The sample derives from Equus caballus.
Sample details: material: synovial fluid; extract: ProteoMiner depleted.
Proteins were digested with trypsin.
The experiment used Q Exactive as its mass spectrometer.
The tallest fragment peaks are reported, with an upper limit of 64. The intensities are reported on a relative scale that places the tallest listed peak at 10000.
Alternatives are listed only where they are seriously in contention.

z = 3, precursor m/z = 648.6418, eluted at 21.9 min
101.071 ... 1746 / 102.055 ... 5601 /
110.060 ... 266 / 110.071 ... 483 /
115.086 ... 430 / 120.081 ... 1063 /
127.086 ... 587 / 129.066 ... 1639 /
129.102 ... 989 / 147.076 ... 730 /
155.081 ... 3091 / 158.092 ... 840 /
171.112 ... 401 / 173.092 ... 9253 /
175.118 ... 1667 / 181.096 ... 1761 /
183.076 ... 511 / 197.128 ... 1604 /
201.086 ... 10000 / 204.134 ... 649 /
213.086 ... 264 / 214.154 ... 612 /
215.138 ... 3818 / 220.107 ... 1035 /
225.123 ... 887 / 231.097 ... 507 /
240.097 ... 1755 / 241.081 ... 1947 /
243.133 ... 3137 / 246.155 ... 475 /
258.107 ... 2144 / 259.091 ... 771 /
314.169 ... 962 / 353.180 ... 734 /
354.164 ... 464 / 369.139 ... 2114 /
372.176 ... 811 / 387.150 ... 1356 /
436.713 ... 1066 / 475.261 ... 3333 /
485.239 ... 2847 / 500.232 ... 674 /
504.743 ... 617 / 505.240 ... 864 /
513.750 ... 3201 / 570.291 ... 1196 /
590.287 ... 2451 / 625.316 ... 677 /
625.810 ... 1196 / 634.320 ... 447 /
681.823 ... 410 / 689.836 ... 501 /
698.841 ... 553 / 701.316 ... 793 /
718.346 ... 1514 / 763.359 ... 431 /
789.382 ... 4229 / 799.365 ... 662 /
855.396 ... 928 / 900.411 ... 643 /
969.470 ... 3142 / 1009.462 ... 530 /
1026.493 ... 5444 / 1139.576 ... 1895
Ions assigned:
ion	m/z
y1	175.118
y2	246.155
y4	475.261
y5	590.287
y6	718.346
y7	789.382
b1	129.066
b2	258.107
b4	500.232
y1-17	158.092
y6-17	701.316
b2-18	240.097
b3-18	353.180
a1	101.071
int(ELE-18)	354.164
int(EEQ-18)	369.139
int(ELE)	372.176
int(EEQ)	387.150
E immonium	102.055
Call: (+57.02)-AELEEQLGPMAQDTQAR
Certainty: 50%
Competing matches: AELE(+57.02)EQLGPMAQDTQAR - 10%; AE(+57.02)LEEQLGPMAQDTQAR - 5%
The site of the modification is ambiguous.
Observed mass: 1942.904 Da